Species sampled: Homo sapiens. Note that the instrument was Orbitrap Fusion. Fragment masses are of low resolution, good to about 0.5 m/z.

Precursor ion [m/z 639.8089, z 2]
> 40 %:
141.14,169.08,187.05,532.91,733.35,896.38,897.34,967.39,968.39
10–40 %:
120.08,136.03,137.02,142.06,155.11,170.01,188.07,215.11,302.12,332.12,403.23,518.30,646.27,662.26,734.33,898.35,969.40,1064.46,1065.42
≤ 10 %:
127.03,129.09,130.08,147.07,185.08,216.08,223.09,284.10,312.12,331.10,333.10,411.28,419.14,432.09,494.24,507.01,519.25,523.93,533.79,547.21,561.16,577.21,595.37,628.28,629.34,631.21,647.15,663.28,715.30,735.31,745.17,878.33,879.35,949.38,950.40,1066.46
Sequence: DVPAYSQDTFK(+8.01)
Est. probability: 99%
Alternative assignments: none
Modified residues: a heavy SILAC label on K11
Theoretical neutral mass: 1277.6019 Da
Matched intensity: 63%
Labelled peaks:
| m/z | ion |
|---|---|
| 155.11 | y1 |
| 302.12 | y2 |
| 403.23 | y3 |
| 518.30 | y4 |
| 646.27 | y5 |
| 733.35 | y6 |
| 896.38 | y7 |
| 967.39 | y8 |
| 1064.46 | y9 |
| 532.91 | y9(2+) |
| 215.11 | b2 |
| 312.12 | b3 |
| 137.02 | y1-H2O |
| 628.28 | y5-H2O |
| 629.34 | y5-NH3 |
| 715.30 | y6-H2O |
| 878.33 | y7-H2O |
| 950.40 | y8-NH3 |
| 187.05 | a2 |
| 120.08 | immonium F |
| 136.03 | immonium Y |
| 519.25 | y4 isotope |
| 647.15 | y5 isotope |
| 734.33 | y6 isotope |
| 897.34 | y7 isotope |
| 968.39 | y8 isotope |
| 1065.42 | y9 isotope |